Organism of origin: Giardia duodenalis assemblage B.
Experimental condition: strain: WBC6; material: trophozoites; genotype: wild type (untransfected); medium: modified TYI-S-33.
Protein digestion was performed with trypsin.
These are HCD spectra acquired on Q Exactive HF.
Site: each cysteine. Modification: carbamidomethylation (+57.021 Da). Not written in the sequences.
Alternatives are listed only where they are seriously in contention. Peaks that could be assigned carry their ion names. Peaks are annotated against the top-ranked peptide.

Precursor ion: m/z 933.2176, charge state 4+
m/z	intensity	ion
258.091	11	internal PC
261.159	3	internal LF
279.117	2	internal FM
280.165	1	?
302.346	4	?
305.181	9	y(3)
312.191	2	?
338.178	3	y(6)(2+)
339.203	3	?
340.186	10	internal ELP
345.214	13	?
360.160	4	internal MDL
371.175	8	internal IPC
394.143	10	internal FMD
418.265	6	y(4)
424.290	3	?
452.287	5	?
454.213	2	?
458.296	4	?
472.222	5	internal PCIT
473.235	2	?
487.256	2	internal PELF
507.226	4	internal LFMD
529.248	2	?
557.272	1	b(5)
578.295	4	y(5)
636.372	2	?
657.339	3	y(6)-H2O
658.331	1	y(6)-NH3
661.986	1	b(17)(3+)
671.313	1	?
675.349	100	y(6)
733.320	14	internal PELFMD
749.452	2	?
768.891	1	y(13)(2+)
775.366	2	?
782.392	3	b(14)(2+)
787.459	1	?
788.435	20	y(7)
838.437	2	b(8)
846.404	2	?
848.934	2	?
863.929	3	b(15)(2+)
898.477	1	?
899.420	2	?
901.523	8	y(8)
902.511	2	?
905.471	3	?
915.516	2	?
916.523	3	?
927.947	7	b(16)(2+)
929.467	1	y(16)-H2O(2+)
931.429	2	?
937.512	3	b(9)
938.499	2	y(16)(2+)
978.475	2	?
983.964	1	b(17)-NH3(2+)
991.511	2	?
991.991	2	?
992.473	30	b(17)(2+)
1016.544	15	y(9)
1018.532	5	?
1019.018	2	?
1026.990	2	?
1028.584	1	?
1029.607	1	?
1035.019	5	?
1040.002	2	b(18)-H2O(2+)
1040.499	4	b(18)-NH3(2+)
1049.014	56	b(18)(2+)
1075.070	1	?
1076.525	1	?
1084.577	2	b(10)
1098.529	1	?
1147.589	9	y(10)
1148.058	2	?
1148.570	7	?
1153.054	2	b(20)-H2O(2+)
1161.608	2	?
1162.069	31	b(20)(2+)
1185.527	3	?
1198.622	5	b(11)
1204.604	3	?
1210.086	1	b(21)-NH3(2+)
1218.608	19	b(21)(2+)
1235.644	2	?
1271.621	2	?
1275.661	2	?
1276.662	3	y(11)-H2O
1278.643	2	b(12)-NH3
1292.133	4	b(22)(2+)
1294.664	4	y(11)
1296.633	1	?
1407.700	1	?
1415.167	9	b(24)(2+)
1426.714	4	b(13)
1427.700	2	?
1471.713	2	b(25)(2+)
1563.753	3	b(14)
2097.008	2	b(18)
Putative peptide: DGDIRPLAVFNPMHYQELPELFMDLIPCITGK [secure, 99%]
Modifications: only the fixed ones; Formula: C169H261N41O48S3; Cleavages seen: 22 of 31; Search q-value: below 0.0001; Source protein: PPi-type phosphoenolpyruvate carboxykinase lobe 2 domain-containing protein (QR46_1207, A0A132NXJ2); Location: 1010-1041; Observed mass: 3728.841 Da
Likely interfering peptide: AGLPIPAFSSAMTYLDMIQTEVLPTK (3+), giving b(4) 339.203, y(3) 345.214, b(5) 452.287, y(4) 458.296, y(7) 787.459, y(8) 915.516, b(14) 1407.700